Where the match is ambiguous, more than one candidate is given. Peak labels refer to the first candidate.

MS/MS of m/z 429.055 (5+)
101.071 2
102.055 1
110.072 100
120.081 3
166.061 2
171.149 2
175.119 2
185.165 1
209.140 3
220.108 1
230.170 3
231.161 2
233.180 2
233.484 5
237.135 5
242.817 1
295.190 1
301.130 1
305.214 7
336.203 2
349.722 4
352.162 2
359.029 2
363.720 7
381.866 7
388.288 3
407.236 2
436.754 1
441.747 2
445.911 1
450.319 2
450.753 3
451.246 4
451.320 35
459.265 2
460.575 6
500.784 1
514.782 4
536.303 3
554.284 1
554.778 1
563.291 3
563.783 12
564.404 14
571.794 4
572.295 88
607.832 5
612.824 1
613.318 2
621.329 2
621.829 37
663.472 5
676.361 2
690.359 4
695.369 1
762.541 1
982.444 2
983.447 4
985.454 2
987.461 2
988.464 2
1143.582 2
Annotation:
y1 +K(tmtpro) 451.32
y2 +L 564.40
y3 +V 663.47
y4 +V 762.54
b1 2+ +(tmtpro)-R 231.16
b2 2+ +Q 295.19
b3 2+ +H 363.72
b3 3+ 242.82
b4 2+ +S 407.24
b5 2+ +S 450.75
b6 2+ +Q 514.78
b7 +D 1143.58
b7 2+ 572.30
b7 3+ 381.87
b8 2+ +V 621.83
b9 2+ +H 690.36
b9 3+ 460.58
b5-H2O 2+ 441.75
b7-H2O 2+ 563.29
b7-NH3 2+ 563.78
b8-H2O 2+ 612.82
b8-NH3 2+ 613.32
int VH-CO 209.14
int VH 237.14
int VHV 336.20
int DVH 352.16
immonium Q 101.07
immonium H 110.07
whole tag 305.21
Putative peptide: (tmtpro)-RQHSSQDVHVVLK(tmtpro) (confidence 0.99)
Modifications: a TMTpro tag on the N-terminus and a TMTpro tag on K13 | Calculated monoisotopic mass: 2140.2362 Da | Matched intensity: 83% | Backbone bonds with an ion: 12 of 12 | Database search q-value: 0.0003 | Organism: Homo sapiens | Measured neutral mass: 2140.239 Da

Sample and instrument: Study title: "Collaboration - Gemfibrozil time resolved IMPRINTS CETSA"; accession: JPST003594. The origin of the sample is Homo sapiens. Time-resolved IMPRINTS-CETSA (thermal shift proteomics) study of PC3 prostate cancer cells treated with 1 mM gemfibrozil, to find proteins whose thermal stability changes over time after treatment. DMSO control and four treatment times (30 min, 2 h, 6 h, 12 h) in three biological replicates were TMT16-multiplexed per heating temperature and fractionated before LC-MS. PC3 cells treated with gemfibrozil or DMSO, heat-challenged at several temperatures, soluble proteins digested, TMT16 labelled and pooled per temperature, fractionated offline, analysed on a Q Exactive. Sample conditions: strain: PC3; fraction: 12. The protease used was trypsin. MS instrument: Q Exactive | fragmentation: HCD.